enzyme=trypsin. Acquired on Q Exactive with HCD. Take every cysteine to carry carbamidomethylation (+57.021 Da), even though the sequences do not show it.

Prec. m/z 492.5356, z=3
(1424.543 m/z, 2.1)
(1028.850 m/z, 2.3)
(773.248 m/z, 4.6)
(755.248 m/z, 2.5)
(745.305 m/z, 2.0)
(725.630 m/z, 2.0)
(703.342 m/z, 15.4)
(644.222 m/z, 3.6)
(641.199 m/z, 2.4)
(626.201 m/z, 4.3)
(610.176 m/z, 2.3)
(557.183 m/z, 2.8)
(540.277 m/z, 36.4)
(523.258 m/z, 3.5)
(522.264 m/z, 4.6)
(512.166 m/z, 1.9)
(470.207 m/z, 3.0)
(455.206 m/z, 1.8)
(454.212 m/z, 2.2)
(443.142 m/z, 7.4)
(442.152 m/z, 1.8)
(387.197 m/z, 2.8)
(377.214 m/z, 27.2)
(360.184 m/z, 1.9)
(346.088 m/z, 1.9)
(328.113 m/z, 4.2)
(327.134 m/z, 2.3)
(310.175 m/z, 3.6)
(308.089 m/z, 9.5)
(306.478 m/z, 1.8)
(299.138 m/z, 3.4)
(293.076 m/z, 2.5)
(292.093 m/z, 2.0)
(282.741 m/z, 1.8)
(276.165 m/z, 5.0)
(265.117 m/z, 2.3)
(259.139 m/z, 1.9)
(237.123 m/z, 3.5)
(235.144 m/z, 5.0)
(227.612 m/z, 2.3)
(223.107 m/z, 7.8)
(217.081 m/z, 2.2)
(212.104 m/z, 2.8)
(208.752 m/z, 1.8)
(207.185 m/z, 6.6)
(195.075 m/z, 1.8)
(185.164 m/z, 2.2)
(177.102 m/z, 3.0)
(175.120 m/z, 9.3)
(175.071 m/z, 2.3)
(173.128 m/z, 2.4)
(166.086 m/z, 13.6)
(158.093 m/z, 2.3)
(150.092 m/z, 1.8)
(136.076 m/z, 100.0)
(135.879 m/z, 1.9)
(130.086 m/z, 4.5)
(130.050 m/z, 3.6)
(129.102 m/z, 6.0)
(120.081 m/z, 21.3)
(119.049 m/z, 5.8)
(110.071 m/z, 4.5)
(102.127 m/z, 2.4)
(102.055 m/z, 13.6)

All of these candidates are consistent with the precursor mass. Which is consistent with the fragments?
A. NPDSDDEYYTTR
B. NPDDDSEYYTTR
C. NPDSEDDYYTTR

Answer: B
Count of matched b and y ions: 9 for A, 11 for B and 8 for C.

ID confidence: almost certain, 99%
Labelled peaks: 136.076 [immonium Y] | 540.277 [y4] | 377.214 [y3] | 703.342 [y5] | 102.055 [immonium E] | 175.120 [y1] | 443.142 [internal-PDDD] | 276.165 [y2] | 773.248 [b7] | 522.264 [y4-H2O] | 626.201 [b6-H2O] | 328.113 [internal-PDD] | 644.222 [b6] | 523.258 [y4-NH3] | 237.123 [internal-YT-CO] | 299.138 [a3] | 557.183 [b5] | 212.104 [b2] | 755.248 [b7-H2O] | 158.093 [y1-NH3] | 265.117 [internal-YT] | 327.134 [b3] | 217.081 [internal-SE] | 346.088 [internal-DDD] | 259.139 [y2-NH3] | 360.184 [y3-NH3] | 195.075 [b2-NH3] | 442.152 [b4]